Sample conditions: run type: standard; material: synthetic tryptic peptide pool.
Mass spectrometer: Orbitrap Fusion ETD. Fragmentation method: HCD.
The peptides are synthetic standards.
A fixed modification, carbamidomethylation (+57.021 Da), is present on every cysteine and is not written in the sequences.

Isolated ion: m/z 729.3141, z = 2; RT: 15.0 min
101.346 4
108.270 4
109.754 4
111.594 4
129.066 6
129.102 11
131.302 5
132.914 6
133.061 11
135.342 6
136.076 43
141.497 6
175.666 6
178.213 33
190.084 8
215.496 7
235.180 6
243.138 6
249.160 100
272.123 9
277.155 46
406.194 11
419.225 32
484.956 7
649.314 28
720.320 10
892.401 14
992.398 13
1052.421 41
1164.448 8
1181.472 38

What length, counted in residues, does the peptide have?
12 residues in total.

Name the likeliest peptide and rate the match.
LYECNETEKTGN [0.99]

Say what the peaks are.
133.061 is y1, 136.076 is Y immonium, 190.084 is y2, 249.160 is a2, 277.155 is b2, 406.194 is b3, 419.225 is y4, 649.314 is y6, 892.401 is y8, 1052.421 is y9, 1164.448 is y10-NH3, 1181.472 is y10

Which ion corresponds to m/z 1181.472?
mz=1181.472; ion=y10; description=the last 10 residues (ECNETEKTGN), charge 1+